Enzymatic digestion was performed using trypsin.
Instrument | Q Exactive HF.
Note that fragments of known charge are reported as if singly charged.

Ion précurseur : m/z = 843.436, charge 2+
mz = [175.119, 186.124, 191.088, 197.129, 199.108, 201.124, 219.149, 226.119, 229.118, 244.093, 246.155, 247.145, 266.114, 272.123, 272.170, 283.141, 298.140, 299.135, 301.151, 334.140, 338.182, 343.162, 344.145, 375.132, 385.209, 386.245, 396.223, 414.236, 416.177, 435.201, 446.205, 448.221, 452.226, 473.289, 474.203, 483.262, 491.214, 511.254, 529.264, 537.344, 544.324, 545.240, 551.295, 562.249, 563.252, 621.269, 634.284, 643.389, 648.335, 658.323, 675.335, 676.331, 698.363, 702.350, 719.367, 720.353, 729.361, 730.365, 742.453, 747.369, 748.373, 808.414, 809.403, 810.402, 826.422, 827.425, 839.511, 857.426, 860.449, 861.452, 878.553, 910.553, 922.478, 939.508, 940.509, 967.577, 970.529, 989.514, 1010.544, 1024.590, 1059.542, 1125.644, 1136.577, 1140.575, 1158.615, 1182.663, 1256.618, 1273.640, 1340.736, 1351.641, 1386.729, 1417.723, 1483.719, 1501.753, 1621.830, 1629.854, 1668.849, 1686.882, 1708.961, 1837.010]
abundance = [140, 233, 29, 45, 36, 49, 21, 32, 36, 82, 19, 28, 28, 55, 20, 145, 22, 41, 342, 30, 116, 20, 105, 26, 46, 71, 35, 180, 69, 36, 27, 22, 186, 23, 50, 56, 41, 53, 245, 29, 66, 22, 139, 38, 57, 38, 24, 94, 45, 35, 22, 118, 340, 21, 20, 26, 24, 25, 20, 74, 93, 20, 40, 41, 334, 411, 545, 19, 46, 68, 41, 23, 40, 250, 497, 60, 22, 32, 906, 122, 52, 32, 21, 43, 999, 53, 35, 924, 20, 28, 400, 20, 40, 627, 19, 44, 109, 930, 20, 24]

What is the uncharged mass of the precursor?
1684.857 Da, i.e. (m/z − 1.00728) × 2.

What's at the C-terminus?
R = arginine.

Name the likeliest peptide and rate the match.
GKDLDFAIQFVNYR
Confidence: confident

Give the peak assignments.
y1+ 175.119, b2+ 186.124, b3-H2O+ 283.141, b3+ 301.151, internal-DFA 334.140, y2+ 338.182, internal-DLD 344.145, b4-H2O+ 396.223, b4+ 414.236, y3-NH3+ 435.201, y3+ 452.226, internal-DLDF 491.214, b5-H2O+ 511.254, b5+ 529.264, y4+ 551.295, a6+ 648.335, b6-H2O+ 658.323, b6+ 676.331, y5+ 698.363, b7-H2O+ 729.361, b7+ 747.369, y6-NH3+ 809.403, y6-NH3+ 13C 810.402, y6+ 826.422, b8+ 860.449, y7-NH3+ 922.478, y7+ 939.508, y8+ 1010.544, y12-NH3+ 1483.719

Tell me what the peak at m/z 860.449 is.
Peak m/z 860.449 -> b8+: the first 8 residues (GKDLDFAI), charge 1+.

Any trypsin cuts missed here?
1; cleavage was missed after K2.

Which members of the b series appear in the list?
b2, b3, b4, b5, b6, b7 and b8.

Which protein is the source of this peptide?
Nucleotide-binding protein SRIMR7_22155 (SRIMR7_22155, A0ABY3Z4V3), residues 149 to 162.